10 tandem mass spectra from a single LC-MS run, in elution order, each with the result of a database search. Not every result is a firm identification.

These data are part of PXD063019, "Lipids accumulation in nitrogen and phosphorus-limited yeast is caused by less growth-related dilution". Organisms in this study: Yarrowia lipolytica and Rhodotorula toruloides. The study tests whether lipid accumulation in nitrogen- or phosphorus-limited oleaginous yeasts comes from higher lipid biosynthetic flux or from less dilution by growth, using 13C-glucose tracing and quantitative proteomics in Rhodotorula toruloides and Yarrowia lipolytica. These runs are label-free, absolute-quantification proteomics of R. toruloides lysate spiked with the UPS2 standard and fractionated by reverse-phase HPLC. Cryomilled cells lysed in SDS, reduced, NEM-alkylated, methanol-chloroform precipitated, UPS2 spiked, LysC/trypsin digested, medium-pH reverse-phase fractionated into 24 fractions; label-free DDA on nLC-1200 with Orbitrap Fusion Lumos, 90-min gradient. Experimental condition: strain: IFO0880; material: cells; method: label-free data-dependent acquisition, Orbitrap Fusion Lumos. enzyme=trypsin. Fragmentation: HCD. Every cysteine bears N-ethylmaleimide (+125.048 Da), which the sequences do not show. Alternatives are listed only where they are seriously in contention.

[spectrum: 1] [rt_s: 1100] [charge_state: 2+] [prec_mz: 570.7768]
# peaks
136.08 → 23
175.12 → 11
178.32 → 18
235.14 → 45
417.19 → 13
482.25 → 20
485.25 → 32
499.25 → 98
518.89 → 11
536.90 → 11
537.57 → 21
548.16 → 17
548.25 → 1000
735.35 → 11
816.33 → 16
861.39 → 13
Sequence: no confident match

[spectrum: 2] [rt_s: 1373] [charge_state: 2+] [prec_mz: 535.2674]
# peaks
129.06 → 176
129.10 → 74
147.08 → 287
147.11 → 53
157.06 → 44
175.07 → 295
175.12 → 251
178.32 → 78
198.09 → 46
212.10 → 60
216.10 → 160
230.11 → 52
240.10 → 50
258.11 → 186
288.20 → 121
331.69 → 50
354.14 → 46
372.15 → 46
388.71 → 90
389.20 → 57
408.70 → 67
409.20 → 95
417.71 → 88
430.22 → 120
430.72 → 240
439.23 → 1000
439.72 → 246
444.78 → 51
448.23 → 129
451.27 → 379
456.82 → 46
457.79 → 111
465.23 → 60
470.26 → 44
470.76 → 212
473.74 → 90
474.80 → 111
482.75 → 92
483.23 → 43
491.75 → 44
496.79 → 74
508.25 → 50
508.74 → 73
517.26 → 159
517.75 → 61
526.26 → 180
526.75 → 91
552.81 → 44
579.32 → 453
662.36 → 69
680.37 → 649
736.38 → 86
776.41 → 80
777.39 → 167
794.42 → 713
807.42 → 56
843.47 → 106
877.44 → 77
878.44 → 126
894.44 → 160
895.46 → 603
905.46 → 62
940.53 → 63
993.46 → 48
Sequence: SSTNTQYLR - very high, 99%
Interpreted peaks: 439.23 y7-H2O(2+), 794.42 y6, 680.37 y5, 895.46 y7, 579.32 y4, 451.27 y3, 175.07 b2, 147.08 a2, 175.12 y1, 439.72 y7-NH3(2+), 258.11 b3-H2O, 526.26 parent-H2O(2+), 777.39 y6-NH3, 216.10 internal-TN, 448.23 y7(2+), 878.44 y7-NH3, 288.20 y2, 482.75 y8-H2O(2+), 526.75 parent-NH3(2+), 388.71 y6-H2O(2+), 776.41 y6-H2O, 877.44 y7-H2O, 662.36 y5-H2O, 212.10 internal-TQ-H2O, 389.20 y6-NH3(2+), 230.11 internal-TQ, 331.69 y5-H2O(2+), 198.09 internal-TN-H2O, 372.15 b4-H2O, 157.06 b2-H2O, 491.75 y8(2+), 483.23 y8-NH3(2+)

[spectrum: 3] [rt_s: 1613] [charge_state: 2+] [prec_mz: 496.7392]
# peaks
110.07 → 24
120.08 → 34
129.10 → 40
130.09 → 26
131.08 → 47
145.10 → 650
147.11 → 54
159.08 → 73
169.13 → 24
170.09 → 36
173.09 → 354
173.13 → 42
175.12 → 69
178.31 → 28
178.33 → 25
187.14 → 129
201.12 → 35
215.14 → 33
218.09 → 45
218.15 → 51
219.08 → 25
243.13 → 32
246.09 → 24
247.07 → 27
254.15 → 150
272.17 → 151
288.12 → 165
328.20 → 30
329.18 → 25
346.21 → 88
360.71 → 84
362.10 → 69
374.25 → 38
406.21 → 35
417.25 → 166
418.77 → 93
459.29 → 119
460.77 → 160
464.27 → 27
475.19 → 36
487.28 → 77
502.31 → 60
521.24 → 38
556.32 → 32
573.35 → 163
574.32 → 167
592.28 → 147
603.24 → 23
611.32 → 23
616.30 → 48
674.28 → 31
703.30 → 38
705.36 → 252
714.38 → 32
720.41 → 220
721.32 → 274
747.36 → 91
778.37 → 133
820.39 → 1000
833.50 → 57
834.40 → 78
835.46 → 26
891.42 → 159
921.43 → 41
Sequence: TADMDIQAK - very high, 99%
Interpreted peaks: 820.39 y7, 145.10 a2, 173.09 b2, 705.36 y6, 574.32 y5, 288.12 b3, 891.42 y8, 459.29 y4, 346.21 y3, 362.10 internal-DMD, 147.11 y1, 218.15 y2, 129.10 y1-H2O, 475.19 internal-DMDI, 201.12 y2-NH3, 328.20 y3-H2O, 247.07 internal-DM, 130.09 y1-NH3, 219.08 internal-DM-CO, 329.18 y3-NH3

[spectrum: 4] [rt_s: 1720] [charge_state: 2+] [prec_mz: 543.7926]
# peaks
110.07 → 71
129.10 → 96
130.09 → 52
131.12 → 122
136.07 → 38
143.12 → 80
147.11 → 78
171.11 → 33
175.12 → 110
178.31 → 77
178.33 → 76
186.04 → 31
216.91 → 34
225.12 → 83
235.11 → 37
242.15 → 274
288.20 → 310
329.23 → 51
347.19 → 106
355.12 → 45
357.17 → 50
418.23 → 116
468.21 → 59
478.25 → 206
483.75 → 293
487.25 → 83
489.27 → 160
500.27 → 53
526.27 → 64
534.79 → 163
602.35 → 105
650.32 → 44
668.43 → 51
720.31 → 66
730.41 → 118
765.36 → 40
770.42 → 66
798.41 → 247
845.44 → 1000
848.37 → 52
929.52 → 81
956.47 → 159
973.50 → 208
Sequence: IQDEEALLR - moderate, 80%
Interpreted peaks: 845.44 y7, 288.20 y2, 242.15 b2, 973.50 y8, 478.25 y8-H2O(2+), 534.79 parent-H2O(2+), 956.47 y8-NH3, 730.41 y6, 175.12 y1, 225.12 b2-NH3, 487.25 y8(2+), 468.21 b4-H2O, 357.17 b3

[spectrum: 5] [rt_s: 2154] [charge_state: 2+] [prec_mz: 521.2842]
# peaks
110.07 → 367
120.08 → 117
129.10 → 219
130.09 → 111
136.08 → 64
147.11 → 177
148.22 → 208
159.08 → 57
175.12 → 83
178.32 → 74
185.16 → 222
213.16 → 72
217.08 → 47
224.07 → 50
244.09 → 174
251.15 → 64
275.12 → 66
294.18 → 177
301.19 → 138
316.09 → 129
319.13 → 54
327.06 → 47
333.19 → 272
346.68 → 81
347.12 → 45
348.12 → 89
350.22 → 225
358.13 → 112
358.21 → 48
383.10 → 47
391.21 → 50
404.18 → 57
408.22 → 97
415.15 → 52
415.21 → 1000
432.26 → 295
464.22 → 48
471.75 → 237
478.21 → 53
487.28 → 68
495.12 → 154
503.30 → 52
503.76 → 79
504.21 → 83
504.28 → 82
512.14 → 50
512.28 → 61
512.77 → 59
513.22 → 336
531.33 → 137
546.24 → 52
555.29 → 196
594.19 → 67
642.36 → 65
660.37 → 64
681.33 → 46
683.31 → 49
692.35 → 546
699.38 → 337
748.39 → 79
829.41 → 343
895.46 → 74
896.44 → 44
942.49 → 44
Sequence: none found

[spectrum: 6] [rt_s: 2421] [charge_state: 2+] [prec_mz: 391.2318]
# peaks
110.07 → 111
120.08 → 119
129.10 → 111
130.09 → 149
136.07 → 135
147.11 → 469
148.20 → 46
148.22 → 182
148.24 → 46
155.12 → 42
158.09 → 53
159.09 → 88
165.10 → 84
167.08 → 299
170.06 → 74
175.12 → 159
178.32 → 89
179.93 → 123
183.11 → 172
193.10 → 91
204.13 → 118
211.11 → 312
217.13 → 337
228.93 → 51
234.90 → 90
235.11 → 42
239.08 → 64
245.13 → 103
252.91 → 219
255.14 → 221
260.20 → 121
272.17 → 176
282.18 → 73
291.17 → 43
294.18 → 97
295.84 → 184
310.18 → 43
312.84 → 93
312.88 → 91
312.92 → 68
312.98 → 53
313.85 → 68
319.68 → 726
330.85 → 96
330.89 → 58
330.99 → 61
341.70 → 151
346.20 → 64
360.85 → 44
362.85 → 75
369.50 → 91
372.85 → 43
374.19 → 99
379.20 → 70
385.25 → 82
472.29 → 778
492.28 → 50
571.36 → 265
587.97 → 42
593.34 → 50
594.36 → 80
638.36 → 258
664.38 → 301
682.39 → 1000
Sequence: (pyro)-QVVSPLR - low, 40%; or (pyro)-QVVSLPR - very low, 5%
Interpreted peaks (best match): 472.29 y4, 211.11 b2, 571.36 y5, 183.11 a2, 175.12 y1, 193.10 b2-H2O, 385.25 y3, 282.18 a3, 379.20 b4-H2O, 158.09 y1-NH3, 310.18 b3

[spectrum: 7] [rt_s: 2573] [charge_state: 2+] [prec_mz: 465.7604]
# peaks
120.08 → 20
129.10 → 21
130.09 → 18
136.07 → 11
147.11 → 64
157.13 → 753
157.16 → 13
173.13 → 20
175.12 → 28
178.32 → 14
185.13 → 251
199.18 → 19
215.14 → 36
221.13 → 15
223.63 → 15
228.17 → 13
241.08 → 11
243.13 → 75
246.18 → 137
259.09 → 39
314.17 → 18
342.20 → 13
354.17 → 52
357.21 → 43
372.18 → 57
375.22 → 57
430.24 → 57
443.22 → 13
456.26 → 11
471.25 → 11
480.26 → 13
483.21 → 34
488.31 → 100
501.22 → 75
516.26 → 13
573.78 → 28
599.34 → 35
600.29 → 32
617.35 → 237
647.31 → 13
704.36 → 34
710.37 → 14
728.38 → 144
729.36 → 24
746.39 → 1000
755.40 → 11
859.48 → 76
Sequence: ALEELEVK - very high, 98%
Interpreted peaks: 746.39 y6, 157.13 a2, 185.13 b2, 617.35 y5, 728.38 y6-H2O, 246.18 y2, 488.31 y4, 859.48 y7, 243.13 internal-LE, 501.22 internal-EELE, 147.11 y1, 430.24 y7(2+), 372.18 internal-LEE, 375.22 y3, 354.17 internal-LEE-H2O, 357.21 y3-H2O, 259.09 internal-EE, 215.14 internal-LE-CO, 599.34 y5-H2O, 729.36 y6-NH3, 129.10 y1-H2O, 130.09 y1-NH3, 314.17 b3, 228.17 y2-H2O, 342.20 internal-LEV, 443.22 b4, 241.08 internal-EE-H2O, 471.25 internal-ELEV

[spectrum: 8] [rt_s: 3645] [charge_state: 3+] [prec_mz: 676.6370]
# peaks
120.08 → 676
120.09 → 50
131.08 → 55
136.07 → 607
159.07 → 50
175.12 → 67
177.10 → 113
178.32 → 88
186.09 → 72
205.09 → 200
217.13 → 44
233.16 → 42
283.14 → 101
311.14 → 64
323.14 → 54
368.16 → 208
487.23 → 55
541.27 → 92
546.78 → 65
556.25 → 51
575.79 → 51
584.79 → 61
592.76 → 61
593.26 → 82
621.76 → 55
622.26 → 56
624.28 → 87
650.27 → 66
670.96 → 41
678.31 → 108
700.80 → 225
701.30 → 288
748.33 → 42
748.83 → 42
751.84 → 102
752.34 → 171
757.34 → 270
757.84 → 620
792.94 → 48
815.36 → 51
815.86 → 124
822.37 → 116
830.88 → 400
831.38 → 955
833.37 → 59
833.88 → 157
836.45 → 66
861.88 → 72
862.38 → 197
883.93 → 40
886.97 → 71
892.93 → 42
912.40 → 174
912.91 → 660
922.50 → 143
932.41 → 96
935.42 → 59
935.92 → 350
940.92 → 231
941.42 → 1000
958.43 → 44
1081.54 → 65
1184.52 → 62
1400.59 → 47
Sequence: unknown

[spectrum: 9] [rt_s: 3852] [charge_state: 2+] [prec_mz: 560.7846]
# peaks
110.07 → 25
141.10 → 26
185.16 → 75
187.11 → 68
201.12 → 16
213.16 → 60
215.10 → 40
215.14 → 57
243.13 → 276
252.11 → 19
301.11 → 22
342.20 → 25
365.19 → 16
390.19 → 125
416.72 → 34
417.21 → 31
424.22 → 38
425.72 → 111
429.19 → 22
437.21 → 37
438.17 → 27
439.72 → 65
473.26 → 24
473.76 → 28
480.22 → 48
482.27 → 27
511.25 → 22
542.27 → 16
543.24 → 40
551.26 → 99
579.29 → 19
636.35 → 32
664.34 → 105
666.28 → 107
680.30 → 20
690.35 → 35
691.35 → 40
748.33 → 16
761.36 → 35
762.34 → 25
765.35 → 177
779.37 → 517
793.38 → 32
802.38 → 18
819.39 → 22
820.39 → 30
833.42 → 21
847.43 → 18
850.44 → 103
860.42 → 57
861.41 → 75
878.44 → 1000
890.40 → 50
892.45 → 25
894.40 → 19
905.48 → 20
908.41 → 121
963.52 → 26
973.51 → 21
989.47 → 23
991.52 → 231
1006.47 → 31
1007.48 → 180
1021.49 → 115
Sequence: unassigned

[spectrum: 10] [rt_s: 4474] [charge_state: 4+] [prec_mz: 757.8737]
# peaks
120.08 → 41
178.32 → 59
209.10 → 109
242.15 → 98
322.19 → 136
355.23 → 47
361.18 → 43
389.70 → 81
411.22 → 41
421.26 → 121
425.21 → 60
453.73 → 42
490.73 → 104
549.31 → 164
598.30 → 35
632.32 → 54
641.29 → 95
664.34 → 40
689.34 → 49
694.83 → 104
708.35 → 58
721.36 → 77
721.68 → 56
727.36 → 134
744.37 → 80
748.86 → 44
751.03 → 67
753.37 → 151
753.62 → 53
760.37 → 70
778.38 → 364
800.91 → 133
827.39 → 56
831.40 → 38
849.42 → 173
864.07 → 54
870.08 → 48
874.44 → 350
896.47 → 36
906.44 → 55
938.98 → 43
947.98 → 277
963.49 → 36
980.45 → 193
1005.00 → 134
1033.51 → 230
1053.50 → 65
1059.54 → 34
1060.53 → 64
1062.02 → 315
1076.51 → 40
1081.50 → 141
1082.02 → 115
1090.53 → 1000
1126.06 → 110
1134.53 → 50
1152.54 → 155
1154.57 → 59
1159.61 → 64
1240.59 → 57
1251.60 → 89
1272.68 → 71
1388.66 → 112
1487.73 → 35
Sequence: unassigned